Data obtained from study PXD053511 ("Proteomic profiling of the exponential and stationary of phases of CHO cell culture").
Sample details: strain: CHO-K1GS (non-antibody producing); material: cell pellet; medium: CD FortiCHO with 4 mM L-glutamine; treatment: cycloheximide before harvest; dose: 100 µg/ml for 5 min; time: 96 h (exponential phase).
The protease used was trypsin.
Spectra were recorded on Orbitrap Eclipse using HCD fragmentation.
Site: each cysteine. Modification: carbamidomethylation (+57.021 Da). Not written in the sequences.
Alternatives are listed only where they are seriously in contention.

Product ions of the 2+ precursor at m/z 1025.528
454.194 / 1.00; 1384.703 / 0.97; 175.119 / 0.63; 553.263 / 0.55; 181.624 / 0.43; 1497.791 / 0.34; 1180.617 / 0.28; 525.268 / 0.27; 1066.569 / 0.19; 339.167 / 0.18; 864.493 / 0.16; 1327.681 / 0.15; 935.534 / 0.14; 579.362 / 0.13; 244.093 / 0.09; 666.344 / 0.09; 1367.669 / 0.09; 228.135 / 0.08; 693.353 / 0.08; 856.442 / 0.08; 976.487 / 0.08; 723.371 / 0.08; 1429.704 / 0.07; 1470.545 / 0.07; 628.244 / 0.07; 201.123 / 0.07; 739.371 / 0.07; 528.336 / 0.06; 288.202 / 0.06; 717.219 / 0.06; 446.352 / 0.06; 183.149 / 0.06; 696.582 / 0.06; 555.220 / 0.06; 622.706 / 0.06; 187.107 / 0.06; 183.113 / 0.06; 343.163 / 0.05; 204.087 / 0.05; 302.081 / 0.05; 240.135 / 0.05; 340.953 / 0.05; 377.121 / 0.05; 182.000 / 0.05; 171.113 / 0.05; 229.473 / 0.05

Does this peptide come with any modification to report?
Yes, list cyclisation to pyroglutamate on the N-terminus.

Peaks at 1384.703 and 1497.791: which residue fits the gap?
The peaks are 113.088 apart, matching leucine or isoleucine (L/I) with residue mass 113.084.

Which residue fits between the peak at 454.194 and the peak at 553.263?
Peak-to-peak difference 99.069; matches valine (V), residue mass 99.068.

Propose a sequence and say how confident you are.
(pyro)-QVQDVIGFNMAGLDYLKR 0.99

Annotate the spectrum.
internal IG at 171.113, y1 at 175.119, a2 at 183.113, internal VQ at 228.135, internal QD at 244.093, b3 at 339.167, internal VQD at 343.163, b4 at 454.194, a5 at 525.268, b5 at 553.263, y4 at 579.362, b6 at 666.344, b7 at 723.371, y15++ at 856.442, y7 at 864.493, y8 at 935.534, y9 at 1066.569, y10 at 1180.617, y11 at 1327.681, y12-NH3 at 1367.669, y12 at 1384.703, y13 at 1497.791